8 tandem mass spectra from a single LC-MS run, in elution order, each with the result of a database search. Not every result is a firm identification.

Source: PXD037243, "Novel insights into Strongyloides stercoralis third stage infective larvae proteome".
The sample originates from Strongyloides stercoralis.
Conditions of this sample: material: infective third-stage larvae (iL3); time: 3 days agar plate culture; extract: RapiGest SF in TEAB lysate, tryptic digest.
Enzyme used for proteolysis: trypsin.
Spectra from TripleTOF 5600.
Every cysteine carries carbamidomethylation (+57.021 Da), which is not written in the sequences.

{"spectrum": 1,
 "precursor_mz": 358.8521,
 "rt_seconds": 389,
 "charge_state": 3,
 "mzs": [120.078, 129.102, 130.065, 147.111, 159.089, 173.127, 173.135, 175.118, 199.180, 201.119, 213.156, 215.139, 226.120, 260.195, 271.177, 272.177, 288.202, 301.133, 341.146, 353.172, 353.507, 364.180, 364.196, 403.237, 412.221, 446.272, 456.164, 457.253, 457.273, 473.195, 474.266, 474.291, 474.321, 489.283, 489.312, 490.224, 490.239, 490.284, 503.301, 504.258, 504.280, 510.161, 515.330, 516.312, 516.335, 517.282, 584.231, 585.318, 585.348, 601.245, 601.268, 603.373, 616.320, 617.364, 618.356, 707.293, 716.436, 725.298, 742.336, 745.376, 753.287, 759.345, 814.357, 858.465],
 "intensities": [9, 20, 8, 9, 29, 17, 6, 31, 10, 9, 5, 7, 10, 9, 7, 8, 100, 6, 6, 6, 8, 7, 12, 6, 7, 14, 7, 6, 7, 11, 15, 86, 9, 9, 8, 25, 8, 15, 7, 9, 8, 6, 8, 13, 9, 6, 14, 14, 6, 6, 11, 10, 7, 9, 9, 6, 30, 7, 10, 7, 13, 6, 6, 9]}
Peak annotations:
y1+ +R: 175.118
y2+ +I: 288.202
y3+ +W: 474.291
b4+: 473.195
b5+ +Q: 601.268
b5++: 301.133
y2-NH3+: 271.177
y3-NH3+: 457.253
y4-NH3+: 585.318
b2-H2O+: 226.120
b3-H2O+: 341.146
b4-NH3+: 456.164
b5-NH3+: 584.231
precursor-NH3+++: 353.172
Best hit: DKDNQWIR, very high
Modified residues: none
From protein: Acireductone dioxygenase (A0A0K0EHR9)
Species: Strongyloides stercoralis
Neutral mass: 1073.534 Da

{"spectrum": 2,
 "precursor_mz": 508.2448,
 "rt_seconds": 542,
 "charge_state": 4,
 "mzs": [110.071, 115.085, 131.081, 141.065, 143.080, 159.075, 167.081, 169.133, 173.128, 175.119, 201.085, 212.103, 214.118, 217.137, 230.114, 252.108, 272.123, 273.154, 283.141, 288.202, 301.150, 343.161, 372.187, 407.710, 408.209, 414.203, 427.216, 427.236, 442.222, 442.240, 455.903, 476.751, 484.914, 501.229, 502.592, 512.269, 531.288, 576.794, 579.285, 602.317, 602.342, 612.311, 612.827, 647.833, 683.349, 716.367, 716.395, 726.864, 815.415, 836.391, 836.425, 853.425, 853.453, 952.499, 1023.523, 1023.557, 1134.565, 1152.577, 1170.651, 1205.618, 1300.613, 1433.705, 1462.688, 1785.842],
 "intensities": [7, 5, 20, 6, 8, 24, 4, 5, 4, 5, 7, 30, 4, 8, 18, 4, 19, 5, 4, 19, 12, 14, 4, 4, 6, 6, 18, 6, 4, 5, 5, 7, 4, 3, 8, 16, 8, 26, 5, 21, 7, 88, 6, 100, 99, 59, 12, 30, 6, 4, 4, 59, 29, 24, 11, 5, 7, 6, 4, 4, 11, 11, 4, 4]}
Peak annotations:
y2++ +NK: 131.081
y11+: 1300.613
y15+: 1785.842
a2+: 217.137
imm H: 110.071
Best hit: LMEDLQSEEDKTNHVNK, low
Neutral mass: 2028.950 Da

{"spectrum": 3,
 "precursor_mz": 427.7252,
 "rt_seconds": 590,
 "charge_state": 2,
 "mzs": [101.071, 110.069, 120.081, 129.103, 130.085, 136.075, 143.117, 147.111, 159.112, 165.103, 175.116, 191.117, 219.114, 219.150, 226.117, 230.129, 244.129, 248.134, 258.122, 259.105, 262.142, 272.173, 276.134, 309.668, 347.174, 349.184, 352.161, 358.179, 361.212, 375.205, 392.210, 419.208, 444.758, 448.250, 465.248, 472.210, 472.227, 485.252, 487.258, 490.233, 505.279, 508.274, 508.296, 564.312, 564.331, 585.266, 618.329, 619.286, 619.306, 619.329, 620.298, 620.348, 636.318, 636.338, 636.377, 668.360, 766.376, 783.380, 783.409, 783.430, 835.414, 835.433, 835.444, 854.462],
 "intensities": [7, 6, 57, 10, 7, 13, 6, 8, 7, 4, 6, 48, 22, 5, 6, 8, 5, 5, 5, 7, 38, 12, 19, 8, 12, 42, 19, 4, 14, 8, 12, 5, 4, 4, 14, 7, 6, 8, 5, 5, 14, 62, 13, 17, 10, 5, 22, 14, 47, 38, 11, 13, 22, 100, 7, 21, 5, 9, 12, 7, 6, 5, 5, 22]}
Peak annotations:
y1+ +K: 147.111
y2+ +D: 262.142
y3+ +V: 361.212
y4+ +F: 508.274
y5+ +Q: 636.338
y6+ +F: 783.409
y6++: 392.210
b2+ +AF: 219.114
b3+ +Q: 347.174
y1-H2O+: 129.103
y1-NH3+: 130.085
y2-H2O+: 244.129
y5-H2O+: 618.329
y5-NH3+: 619.306
y5-H2O++: 309.668
y6-NH3+: 766.376
a2+: 191.117
precursor-NH3++: 419.208
FQ internal: 276.134
QFV internal: 375.205
QFVD internal: 490.233
imm Q: 101.071
imm F: 120.081
Best hit: AFQFVDK, very high
Modified residues: none
Neutral mass: 853.436 Da

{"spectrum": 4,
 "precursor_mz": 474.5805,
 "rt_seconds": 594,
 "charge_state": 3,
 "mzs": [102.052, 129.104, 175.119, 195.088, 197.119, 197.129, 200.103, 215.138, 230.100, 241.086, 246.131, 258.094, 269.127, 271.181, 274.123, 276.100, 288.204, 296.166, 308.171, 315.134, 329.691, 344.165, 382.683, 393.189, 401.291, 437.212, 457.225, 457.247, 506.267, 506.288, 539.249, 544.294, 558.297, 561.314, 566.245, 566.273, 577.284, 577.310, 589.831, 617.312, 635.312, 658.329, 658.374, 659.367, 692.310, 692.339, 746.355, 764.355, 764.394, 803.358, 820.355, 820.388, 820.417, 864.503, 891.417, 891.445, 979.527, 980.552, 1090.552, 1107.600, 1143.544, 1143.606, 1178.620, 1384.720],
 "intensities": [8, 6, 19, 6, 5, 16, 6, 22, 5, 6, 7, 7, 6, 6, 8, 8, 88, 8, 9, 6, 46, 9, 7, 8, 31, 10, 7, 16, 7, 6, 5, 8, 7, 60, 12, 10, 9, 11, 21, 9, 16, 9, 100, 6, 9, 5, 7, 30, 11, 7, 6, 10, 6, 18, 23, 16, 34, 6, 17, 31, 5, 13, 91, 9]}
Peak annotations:
y1+ +R: 175.119
y2+ +I: 288.204
y3+ +I: 401.291
y4+ +C: 561.314
y5+ +P: 658.374
y5++: 329.691
b4+: 393.189
b5+ +I: 506.267
b6+ +E: 635.312
b7+ +E: 764.355
b7++: 382.683
y2-NH3+: 271.181
y4-NH3+: 544.294
b6-H2O+: 617.312
b7-H2O+: 746.355
a3+: 308.171
HG internal: 195.088
CI internal: 274.123
HGIE internal: 437.212
Best hit: TPHGIEEPCIIR, very high
Modified residues: only the fixed ones
Neutral mass: 1420.720 Da

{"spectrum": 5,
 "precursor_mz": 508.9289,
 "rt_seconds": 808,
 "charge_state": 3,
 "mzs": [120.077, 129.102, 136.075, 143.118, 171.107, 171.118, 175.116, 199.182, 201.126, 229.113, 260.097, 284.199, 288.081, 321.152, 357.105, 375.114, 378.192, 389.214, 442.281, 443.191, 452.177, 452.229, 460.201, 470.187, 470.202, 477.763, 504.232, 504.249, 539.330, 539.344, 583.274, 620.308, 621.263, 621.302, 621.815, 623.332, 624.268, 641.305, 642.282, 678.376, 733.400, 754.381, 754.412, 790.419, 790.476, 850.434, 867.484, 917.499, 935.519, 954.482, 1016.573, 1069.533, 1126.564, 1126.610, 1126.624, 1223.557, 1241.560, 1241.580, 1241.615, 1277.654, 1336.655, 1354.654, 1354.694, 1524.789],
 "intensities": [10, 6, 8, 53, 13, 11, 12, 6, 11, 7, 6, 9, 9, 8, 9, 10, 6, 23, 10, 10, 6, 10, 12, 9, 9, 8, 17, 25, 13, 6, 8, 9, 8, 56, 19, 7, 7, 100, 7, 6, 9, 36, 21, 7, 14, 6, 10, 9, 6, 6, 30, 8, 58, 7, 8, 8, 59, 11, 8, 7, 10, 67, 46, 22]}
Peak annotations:
y1+ +R: 175.116
y3+ +VD: 389.214
y4+ +D: 504.249
y5+ +H: 641.305
y5++: 321.152
y6+ +I: 754.381
y7+ +L: 867.484
y8+ +S: 954.482
y8++: 477.763
y9+ +D: 1069.533
y10+ +G: 1126.564
y11+ +D: 1241.580
y11++: 621.302
y12+ +I: 1354.654
y12+++: 452.229
b3+ +GII: 284.199
y5-NH3+: 624.268
y7-NH3+: 850.434
y11-H2O+: 1223.557
y12-H2O+: 1336.655
a2+: 143.118
SL internal: 201.126
DGDS internal: 375.114
Best hit: GIIDGDSLIHDVDR, very high
Modified residues: none
Neutral mass: 1523.765 Da

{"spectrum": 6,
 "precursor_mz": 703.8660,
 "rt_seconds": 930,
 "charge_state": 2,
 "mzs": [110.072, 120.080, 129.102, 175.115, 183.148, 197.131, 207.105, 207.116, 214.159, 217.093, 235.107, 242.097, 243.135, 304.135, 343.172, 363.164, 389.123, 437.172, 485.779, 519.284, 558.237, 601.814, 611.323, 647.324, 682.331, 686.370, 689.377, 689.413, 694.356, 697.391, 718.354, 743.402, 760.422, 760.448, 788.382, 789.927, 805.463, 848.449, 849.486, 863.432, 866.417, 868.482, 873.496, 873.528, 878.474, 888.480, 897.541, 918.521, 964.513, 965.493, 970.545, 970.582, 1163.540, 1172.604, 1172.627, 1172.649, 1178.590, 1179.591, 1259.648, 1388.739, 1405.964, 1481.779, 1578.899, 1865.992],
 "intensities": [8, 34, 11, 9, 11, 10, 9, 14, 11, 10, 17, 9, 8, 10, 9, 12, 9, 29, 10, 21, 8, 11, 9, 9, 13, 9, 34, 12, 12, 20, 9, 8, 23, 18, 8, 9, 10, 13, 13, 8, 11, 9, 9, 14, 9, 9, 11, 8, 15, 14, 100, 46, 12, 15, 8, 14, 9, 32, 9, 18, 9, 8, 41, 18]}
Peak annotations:
y5+: 519.284
y7+ +GL: 689.377
y8+ +A: 760.422
y9+ +L: 873.496
y10+ +P: 970.545
y10++: 485.779
y12+ +SD: 1172.627
y13+ +S: 1259.648
b2+ +FS: 235.107
b4+ +SD: 437.172
b7+ +PLA: 718.354
y1-H2O+: 129.102
y8-NH3+: 743.402
b2-H2O+: 217.093
b3-H2O+: 304.135
a2+: 207.116
imm F: 120.080
Best hit: FSSDPLAGLGDSLK, very high
Modified residues: none
Neutral mass: 1405.717 Da

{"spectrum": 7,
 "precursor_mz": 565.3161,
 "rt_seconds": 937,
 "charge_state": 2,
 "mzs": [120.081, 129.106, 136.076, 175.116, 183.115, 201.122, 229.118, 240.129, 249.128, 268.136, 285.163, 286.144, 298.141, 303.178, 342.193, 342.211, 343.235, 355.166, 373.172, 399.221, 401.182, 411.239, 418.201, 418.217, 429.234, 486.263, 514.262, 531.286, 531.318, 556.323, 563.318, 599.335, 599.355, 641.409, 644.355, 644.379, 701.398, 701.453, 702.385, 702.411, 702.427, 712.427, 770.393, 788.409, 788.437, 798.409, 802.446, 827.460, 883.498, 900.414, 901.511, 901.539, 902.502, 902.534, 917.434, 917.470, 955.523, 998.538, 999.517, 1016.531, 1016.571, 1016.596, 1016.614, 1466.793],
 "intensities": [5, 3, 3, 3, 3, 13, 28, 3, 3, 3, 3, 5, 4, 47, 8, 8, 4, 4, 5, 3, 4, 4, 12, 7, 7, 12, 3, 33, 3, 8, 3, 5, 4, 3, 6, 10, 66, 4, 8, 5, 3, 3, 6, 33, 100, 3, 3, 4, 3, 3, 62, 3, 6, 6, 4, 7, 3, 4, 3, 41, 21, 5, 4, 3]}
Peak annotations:
y1+ +R: 175.116
y2+ +Q: 303.178
y3+ +D: 418.201
y4+ +L: 531.286
y5+ +L: 644.379
y6+ +G: 701.398
y7+ +S: 788.437
y8+ +L: 901.511
y9+ +D: 1016.531
b2+ +ID: 229.118
b4+ +LS: 429.234
b5+ +G: 486.263
b6+ +L: 599.335
b7+ +L: 712.427
b8+ +D: 827.460
b9+ +Q: 955.523
y3-NH3+: 401.182
y4-NH3+: 514.262
y6-H2O++: 342.193
y8-H2O+: 883.498
y9-H2O+: 998.538
y9-NH3+: 999.517
a2+: 201.122
DLSG internal: 373.172
GLLD internal: 399.221
Best hit: IDLSGLLDQR, very high
Modified residues: none
Neutral mass: 1128.618 Da

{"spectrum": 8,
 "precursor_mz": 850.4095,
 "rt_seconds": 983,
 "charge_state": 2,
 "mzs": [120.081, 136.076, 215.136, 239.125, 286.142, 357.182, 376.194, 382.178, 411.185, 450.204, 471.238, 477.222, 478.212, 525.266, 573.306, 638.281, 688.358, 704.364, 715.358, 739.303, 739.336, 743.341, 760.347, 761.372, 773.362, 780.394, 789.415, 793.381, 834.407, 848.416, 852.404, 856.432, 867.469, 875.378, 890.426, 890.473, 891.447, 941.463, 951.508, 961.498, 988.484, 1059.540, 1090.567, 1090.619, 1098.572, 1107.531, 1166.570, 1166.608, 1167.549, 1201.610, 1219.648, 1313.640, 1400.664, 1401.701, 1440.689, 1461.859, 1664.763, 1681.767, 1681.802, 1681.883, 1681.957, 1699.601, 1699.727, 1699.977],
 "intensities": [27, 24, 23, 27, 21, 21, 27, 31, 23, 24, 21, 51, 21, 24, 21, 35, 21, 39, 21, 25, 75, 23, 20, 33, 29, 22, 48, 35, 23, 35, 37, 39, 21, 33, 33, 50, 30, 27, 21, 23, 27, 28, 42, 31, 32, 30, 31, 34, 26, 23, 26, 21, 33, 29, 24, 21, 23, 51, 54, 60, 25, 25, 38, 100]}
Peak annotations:
y5+: 638.281
y6+ +T: 739.336
y7+ +I: 852.404
y10+ +SQV: 1166.570
y11+ +F: 1313.640
y12+ +S: 1400.664
b8+: 848.416
b9+ +I: 961.498
y7-H2O+: 834.407
imm F: 120.081
Best hit: GLESFSQVITFDDNK, high
Modified residues: none
Neutral mass: 1698.804 Da